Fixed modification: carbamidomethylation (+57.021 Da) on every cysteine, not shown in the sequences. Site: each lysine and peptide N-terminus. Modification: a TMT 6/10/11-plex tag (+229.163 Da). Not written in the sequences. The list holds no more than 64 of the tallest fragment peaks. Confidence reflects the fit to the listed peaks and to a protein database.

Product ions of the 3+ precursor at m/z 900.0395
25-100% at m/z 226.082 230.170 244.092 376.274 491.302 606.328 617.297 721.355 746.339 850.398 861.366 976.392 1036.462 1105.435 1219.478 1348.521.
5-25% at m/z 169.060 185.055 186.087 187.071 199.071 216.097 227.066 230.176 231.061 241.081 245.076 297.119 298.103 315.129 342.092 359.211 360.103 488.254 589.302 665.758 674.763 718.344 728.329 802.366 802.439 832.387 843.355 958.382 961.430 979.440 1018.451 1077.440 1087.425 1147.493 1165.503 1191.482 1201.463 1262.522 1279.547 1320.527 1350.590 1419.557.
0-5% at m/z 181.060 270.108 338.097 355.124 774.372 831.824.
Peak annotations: 376.274 (y1) | 491.302 (y2) | 606.328 (y3) | 721.355 (y4) | 850.398 (y5) | 979.440 (y6) | 1036.462 (y7) | 1165.503 (y8) | 1279.547 (y9) | 1350.590 (y10) | 359.211 (b1) | 488.254 (b2) | 617.297 (b3) | 746.339 (b4) | 861.366 (b5) | 976.392 (b6) | 1105.435 (b7) | 1219.478 (b8) | 1348.521 (b9) | 1419.557 (b10) | 832.387 (y5-H2O) | 961.430 (y6-H2O) | 1018.451 (y7-H2O) | 1147.493 (y8-H2O) | 1262.522 (y9-NH3) | 728.329 (b4-H2O) | 843.355 (b5-H2O) | 958.382 (b6-H2O) | 1087.425 (b7-H2O) | 1201.463 (b8-H2O) | 589.302 (a3) | 718.344 (a4) | 1077.440 (a7) | 1191.482 (a8) | 1320.527 (a9) | 169.060 (int(EG-H2O)) | 186.087 (int(AN)) | 187.071 (int(EG)) | 216.097 (int(EN-CO)) | 226.082 (int(EN-H2O)) | 227.066 (int(ED-H2O)) | 231.061 (int(DD)) | 244.092 (int(EN)) | 245.076 (int(ED)) | 297.119 (int(NEA-H2O)) | 315.129 (int(NEA)) | 342.092 (int(EDD-H2O)) | 360.103 (int(EDD)) | 230.170 (intact tag)
Candidate sequences:
* EEEEDDENEANEGEEDDDK	0.99
Formula: C100[13C]8H162N24[15N]2O54
Precursor error: +1.0 ppm
Backbone bonds with an ion: 18 of 18
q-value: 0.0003
Organism: Homo sapiens
Order taken from the database: none

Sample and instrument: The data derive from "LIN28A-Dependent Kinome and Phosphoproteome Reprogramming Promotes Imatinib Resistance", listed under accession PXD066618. The analysed material came from Homo sapiens. Proteolysis was carried out with trypsin. For these measurements the instrument was Q Exactive Plus and fragmentation was done by HCD.